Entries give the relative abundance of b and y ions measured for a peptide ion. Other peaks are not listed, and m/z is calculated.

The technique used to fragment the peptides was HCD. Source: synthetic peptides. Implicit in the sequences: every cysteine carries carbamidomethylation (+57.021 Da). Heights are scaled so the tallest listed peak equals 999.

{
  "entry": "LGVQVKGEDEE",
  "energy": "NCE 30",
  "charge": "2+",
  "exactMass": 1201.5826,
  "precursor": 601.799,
  "mass_to_charge": [148.060, 171.113, 270.181, 392.130, 398.240, 463.751, 497.308, 516.746, 706.289, 805.357, 811.467, 926.494, 933.416, 1032.484, 1055.537, 1089.506],
  "rel_int": [949, 599, 350, 150, 400, 230, 210, 210, 799, 999, 220, 450, 699, 200, 340, 589],
  "assignment": ["y1", "b2", "b3", "y3", "b4", "b9++", "b5", "y9++", "y6", "y7", "b8", "b9", "y8", "y9", "b10", "y10"]
}

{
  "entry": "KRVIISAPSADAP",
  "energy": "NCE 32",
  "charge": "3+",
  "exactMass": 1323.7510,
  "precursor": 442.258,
  "mass_to_charge": [116.071, 187.108, 384.272, 384.758, 433.285, 476.801, 497.356, 512.319, 569.833, 605.351, 610.440, 697.472, 768.509, 952.594, 1023.631, 1138.658],
  "rel_int": [999, 120, 10, 50, 60, 60, 50, 40, 140, 40, 70, 60, 370, 10, 20, 30],
  "assignment": ["y1", "y2", "b3", "b7++", "b8++", "b9++", "b4", "b10++", "b11++", "b12++", "b5", "b6", "b7", "b9", "b10", "b11"]
}

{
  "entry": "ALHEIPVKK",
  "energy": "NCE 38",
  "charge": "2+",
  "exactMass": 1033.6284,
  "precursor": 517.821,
  "mass_to_charge": [147.113, 185.128, 275.208, 322.187, 331.187, 374.276, 425.761, 451.230, 471.329, 482.303, 564.314, 584.413, 661.367, 713.456, 760.435, 850.515],
  "rel_int": [559, 50, 480, 589, 30, 50, 699, 999, 709, 60, 460, 250, 70, 260, 40, 200],
  "assignment": ["y1", "b2", "y2", "b3", "b6++", "y3", "y7++", "b4", "y4", "y8++", "b5", "y5", "b6", "y6", "b7", "y7"]
}